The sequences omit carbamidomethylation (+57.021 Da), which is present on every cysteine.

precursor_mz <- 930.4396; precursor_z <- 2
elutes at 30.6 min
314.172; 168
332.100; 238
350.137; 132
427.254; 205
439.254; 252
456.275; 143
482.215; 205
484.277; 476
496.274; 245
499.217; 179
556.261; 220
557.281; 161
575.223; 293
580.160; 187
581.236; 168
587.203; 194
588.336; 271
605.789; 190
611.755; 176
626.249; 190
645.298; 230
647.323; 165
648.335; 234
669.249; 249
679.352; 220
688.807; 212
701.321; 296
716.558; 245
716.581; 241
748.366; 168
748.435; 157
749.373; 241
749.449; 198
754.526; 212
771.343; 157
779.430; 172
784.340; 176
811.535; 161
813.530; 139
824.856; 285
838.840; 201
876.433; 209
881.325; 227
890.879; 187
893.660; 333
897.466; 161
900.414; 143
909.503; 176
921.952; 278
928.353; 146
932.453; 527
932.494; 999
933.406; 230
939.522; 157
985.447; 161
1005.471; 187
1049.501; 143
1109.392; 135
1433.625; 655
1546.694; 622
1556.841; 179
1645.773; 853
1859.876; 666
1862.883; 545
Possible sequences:
1. DVVLGCGGPEGATGMNVAR [99%]
PTMs: only the fixed ones; Elemental formula: C75H126N24O27S2; Calculated mass: 1858.8666 Da; Intensity explained: 31%; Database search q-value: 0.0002; From protein: acetyl-CoA C-acyltransferase (CCNA_03575, A0A0H3CFB3); Position in protein: 51-69; Species: Caulobacter vibrioides; Measured neutral mass: 1858.865 Da; Specificity: one end was not made by the enzyme; Order not shown by the fragments: D1-V2, C6-G7, G8-P9, G11-A12, G14-R19
Assigned peaks:
314.172; 168 b3
332.100; 238 internal GCGG
350.137; 132 ?
427.254; 205 b4
439.254; 252 ?
456.275; 143 ?
482.215; 205 ?
484.277; 476 b5
496.274; 245 ?
499.217; 179 ?
556.261; 220 ?
557.281; 161 ?
575.223; 293 ?
580.160; 187 ?
581.236; 168 ?
587.203; 194 ?
588.336; 271 ?
605.789; 190 ?
611.755; 176 ?
626.249; 190 ?
645.298; 230 ?
647.323; 165 y6
648.335; 234 ?
669.249; 249 ?
679.352; 220 ?
688.807; 212 y14^2
701.321; 296 b7
716.558; 245 ?
716.581; 241 ?
748.366; 168 y7
748.435; 157 ?
749.373; 241 ?
749.449; 198 ?
754.526; 212 ?
771.343; 157 ?
779.430; 172 ?
784.340; 176 ?
811.535; 161 ?
813.530; 139 ?
824.856; 285 ?
838.840; 201 ?
876.433; 209 y9
881.325; 227 ?
890.879; 187 ?
893.660; 333 ?
897.466; 161 ?
900.414; 143 ?
909.503; 176 ?
921.952; 278 ?
928.353; 146 ?
932.453; 527 ?
932.494; 999 ?
933.406; 230 ?
939.522; 157 ?
985.447; 161 ?
1005.471; 187 y10
1049.501; 143 ?
1109.392; 135 ?
1433.625; 655 y15
1546.694; 622 y16
1556.841; 179 ?
1645.773; 853 y17
1859.876; 666 precursor
1862.883; 545 ?

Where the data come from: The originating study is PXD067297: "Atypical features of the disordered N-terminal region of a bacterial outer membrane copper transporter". Organism(s): Caulobacter vibrioides NA1000. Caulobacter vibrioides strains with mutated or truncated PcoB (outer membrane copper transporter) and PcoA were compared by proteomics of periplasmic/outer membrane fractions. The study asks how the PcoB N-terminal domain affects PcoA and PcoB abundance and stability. The sample: strain: NA1000; medium: PYE. The peptides result from digestion with trypsin. The mass spectrometer used for acquisition was timsTOF Pro.